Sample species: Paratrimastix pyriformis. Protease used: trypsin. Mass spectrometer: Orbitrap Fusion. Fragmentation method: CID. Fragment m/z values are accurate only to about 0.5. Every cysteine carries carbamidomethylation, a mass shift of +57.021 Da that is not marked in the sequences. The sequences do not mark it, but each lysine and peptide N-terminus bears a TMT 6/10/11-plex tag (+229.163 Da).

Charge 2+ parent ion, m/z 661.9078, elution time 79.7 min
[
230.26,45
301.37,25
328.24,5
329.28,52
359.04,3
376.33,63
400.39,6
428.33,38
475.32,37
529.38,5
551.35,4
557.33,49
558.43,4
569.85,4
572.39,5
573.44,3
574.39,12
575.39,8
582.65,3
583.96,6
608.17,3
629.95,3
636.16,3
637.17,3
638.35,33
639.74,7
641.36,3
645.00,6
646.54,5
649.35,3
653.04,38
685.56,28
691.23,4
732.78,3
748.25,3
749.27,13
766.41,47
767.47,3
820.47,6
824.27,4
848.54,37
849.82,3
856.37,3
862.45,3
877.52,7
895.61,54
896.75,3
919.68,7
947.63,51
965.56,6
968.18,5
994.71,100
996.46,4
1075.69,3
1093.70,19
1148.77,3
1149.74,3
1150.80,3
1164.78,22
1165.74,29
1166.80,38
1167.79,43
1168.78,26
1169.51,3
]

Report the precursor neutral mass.
From (m/z − 1.00728) × 2 we get 1321.801 Da.

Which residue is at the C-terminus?
K, that is, lysine.

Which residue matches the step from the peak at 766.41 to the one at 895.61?
The residue matching the gap of 129.20 is glutamate (E), residue mass 129.04.

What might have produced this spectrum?
VVEQYVK (0.99)

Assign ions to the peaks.
301.37 (a1+), 329.28 (b1+), 376.33 (y1+), 400.39 (a2+), 428.33 (b2+), 475.32 (y2+), 529.38 (a3+), 557.33 (b3+), 558.43 (b3+ M+1), 638.35 (y3+), 653.04 (precursor-H2O++), 685.56 (b4+), 766.41 (y4+), 767.47 (y4+ M+1), 848.54 (b5+), 877.52 (y5-H2O+), 895.61 (y5+), 896.75 (y5+ M+1), 919.68 (a6+), 947.63 (b6+), 994.71 (y6+)

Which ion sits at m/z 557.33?
m/z 557.33 is labelled b3+, which refers to the first 3 residues (VVE), charge 1+.

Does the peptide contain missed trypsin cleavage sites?
There are none.

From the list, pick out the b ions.
b1, b2, b3, b4, b5 and b6.